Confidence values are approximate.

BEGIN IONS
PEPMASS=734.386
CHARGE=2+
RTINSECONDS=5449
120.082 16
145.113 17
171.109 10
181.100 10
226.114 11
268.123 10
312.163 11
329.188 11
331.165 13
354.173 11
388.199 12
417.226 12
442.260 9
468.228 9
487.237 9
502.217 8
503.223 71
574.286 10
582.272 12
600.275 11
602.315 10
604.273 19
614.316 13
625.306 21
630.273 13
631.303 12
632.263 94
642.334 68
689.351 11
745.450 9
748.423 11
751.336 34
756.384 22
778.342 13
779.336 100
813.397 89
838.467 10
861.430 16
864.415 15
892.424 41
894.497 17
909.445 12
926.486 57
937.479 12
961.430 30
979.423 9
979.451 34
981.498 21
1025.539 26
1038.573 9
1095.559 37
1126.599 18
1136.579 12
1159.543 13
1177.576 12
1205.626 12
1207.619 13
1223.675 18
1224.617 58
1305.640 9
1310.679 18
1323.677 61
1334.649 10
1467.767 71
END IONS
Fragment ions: imm. F (120.082), y3-NH3 (312.163), y3 (329.188), b4 (574.286), b5 (631.303), b7-H2O (861.430), y8 (894.497), y9 (981.498), y10 (1095.559), y11 (1224.617), precursor (1467.767)
Candidate: (itraq4)-VENSGFTFIGPR
Probability: 90%
Molecular formula: C64[13C]3H102N17[15N]O19; Theoretical neutral mass: 1466.7640 Da; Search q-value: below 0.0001; Protein match: Biotin carboxylase (accC, A0A2W1KKB3)

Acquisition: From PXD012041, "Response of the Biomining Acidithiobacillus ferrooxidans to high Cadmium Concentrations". The sample originates from Acidithiobacillus ferrooxidans ATCC 53993. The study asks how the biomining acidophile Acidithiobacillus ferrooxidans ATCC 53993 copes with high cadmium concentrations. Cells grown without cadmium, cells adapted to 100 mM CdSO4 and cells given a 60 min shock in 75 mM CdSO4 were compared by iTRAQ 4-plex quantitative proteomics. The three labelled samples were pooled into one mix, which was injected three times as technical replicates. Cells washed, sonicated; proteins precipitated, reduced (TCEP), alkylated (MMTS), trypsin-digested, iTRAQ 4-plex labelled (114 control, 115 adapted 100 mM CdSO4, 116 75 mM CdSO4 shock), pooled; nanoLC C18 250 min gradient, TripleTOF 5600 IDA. Conditions of this sample: strain: ATCC 53993; material: cells; itraq mix: control (114), adapted to 100 mM CdSO4 (115), 60 min shock in 75 mM CdSO4 (116). The digesting enzyme was trypsin. Acquired on TripleTOF 5600.